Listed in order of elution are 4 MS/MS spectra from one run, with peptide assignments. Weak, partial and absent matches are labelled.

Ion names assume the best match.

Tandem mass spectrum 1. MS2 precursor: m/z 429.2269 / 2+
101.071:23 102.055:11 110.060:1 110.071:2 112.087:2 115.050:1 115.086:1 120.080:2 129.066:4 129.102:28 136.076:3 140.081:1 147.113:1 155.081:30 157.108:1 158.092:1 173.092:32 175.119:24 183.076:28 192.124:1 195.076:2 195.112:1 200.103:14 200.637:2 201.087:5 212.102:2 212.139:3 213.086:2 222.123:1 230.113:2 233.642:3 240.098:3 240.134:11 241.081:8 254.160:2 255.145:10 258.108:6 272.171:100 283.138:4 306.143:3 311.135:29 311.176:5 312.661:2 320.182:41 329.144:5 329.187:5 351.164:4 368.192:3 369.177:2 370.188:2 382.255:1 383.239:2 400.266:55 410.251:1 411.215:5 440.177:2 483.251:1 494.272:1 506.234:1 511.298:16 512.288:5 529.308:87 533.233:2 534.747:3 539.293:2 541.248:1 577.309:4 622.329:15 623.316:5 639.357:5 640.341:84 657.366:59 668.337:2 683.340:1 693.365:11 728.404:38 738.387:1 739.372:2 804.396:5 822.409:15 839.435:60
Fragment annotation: 102.055 = Imm-E, 112.087 = Imm-R-NH3, 157.108 = y1-H2O, 158.092 = y1-NH3, 175.119 = y1, 254.160 = y2-H2O, 255.145 = y2-NH3, 272.171 = y2, 311.135 = b3-H2O, 329.144 = b3, 382.255 = y3-H2O, 383.239 = y3-NH3, 400.266 = y3, 440.177 = b4-H2O, 511.298 = y4-H2O, 529.308 = y4, 683.340 = b6
Sequence: NVDEKPR (65%)
Precursor neutral mass: 856.439 Da

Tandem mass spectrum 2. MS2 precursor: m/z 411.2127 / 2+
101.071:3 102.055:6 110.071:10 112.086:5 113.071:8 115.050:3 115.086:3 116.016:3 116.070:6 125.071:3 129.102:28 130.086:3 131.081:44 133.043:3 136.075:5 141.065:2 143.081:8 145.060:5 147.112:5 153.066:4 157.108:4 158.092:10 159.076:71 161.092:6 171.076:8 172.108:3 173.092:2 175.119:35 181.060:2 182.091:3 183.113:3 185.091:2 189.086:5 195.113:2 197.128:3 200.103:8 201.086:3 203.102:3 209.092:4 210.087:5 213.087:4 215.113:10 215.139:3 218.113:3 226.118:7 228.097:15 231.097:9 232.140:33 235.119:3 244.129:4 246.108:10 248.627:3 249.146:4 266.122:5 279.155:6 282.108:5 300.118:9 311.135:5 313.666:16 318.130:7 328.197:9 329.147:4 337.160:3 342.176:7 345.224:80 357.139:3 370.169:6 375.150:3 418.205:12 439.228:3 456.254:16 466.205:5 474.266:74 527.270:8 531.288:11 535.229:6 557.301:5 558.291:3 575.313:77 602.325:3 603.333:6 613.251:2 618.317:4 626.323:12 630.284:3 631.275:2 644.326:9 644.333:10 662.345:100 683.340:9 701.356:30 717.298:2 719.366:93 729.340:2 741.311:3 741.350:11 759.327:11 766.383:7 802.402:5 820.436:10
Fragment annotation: no ion series assigned
Sequence: no peptide assigned
Precursor neutral mass: 820.411 Da

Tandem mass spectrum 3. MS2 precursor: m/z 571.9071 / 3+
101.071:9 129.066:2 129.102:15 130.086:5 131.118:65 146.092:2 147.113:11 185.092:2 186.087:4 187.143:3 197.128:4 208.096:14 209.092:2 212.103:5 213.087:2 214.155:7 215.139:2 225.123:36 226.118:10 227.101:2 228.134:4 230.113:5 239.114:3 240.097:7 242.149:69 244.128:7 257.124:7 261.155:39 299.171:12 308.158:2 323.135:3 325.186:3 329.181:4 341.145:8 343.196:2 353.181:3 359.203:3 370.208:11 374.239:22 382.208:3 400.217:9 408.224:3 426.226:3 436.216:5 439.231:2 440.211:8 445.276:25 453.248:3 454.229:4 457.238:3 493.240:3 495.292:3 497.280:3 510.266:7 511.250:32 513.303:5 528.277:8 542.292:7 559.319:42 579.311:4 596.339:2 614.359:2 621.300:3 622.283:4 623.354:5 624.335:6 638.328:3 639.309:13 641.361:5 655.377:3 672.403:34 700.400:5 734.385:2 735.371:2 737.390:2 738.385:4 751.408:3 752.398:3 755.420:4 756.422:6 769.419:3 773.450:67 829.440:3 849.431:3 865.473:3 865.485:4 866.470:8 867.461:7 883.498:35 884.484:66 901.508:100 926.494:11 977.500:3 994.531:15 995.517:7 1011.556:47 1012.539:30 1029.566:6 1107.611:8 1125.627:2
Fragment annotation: no ion series assigned
Sequence: unassigned
Precursor neutral mass: 1712.699 Da

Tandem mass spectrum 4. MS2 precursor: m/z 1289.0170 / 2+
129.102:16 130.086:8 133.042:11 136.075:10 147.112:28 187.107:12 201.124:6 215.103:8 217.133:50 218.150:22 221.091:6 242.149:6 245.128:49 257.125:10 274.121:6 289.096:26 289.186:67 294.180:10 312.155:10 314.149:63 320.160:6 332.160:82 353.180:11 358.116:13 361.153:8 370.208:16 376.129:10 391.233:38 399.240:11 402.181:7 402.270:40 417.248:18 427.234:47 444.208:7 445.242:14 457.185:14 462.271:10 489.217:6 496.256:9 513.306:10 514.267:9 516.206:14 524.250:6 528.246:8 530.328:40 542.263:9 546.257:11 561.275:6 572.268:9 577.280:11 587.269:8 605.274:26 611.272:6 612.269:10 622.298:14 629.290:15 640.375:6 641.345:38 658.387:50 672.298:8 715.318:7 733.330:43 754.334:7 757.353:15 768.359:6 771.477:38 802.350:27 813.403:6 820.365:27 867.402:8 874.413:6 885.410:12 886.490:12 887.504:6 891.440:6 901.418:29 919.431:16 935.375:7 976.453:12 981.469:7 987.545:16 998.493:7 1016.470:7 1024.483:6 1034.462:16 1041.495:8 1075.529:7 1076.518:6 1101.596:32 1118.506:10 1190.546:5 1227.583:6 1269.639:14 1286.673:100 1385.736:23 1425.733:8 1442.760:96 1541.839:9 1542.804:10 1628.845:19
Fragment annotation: no ion series assigned
Sequence: no confident match
Precursor neutral mass: 2576.019 Da
Several fragments fit a peptide of similar m/z: DVPFSLC[Carbamidomethyl]QSVGVGQNTDIQQIAAK/2 at m/z 1288.15, with 147.112 = y1, 215.103 = b2, 218.150 = y2, 289.186 = y3, 312.155 = b3, 402.270 = y4, 530.328 = y5, 546.257 = b5, 658.387 = y6, 771.477 = y7, 987.545 = y9, 1034.462 = b9, 1101.596 = y10, 1190.546 = b11, 1286.673 = y12, 1385.736 = y13, 1442.760 = y14

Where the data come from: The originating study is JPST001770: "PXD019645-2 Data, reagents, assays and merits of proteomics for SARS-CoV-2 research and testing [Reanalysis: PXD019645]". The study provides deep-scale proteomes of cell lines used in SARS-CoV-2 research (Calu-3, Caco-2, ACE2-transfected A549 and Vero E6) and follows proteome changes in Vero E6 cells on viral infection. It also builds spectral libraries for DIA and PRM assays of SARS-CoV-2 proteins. The proteins were cleaved with trypsin. Data were collected on Orbitrap Fusion Lumos.